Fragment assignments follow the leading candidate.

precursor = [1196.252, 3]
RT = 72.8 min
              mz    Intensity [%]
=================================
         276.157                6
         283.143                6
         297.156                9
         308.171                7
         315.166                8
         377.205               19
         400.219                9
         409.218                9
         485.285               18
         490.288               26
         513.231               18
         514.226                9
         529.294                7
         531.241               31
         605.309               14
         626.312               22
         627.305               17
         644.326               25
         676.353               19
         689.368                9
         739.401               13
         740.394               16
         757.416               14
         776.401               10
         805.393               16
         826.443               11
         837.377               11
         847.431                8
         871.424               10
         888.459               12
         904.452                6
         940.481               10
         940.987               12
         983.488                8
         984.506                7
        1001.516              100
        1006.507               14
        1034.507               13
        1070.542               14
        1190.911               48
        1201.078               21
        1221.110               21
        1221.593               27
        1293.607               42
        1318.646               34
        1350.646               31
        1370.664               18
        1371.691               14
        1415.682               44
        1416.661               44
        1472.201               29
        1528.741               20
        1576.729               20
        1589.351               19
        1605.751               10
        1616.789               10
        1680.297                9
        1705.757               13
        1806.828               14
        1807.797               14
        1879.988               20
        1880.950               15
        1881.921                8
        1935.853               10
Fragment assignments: y2 at 276.157, ISN-H2O internal at 297.156, ISN internal at 315.166, y3 at 377.205, y4 at 490.288, b5-H2O at 513.231, b5 at 531.241, y5 at 605.309, b6-H2O at 626.312, b6-NH3 at 627.305, b6 at 644.326, y6 at 676.353, b7-H2O at 739.401, b7-NH3 at 740.394, b7 at 757.416, y7 at 805.393, b15++ at 826.443, b8-NH3 at 871.424, b8 at 888.459, y8 at 904.452, y9-H2O at 983.488, b9-NH3 at 984.506, b9 at 1001.516, b19++ at 1070.542, b23++ at 1293.607, y12 at 1318.646, y25++ at 1415.682, y26++ at 1472.201, y27++ at 1528.741, y14 at 1576.729, b29++ at 1605.751, y15 at 1705.757, y16 at 1806.828, y17 at 1935.853
Rank 1: DISNTLIMLADKHAKETEEESETPVEADLTEK - near certain, 99%
Molecular formula: C151H248N38O60S
Calculated monoisotopic mass: 3585.7244 Da
Matched intensity: 59%
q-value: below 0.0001
Protein match: Metastasis-associated protein MTA3 (Mta3, Q924K8)
Residues: 50-81

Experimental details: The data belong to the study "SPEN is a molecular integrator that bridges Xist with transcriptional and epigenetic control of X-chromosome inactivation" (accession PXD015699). The sample material stems from Mus musculus. Sample details: material: nuclear extract; extract: GFP-trap immunoprecipitate. The proteins were cleaved with trypsin. Mass spectrometer Q Exactive HF-X, fragmentation HCD.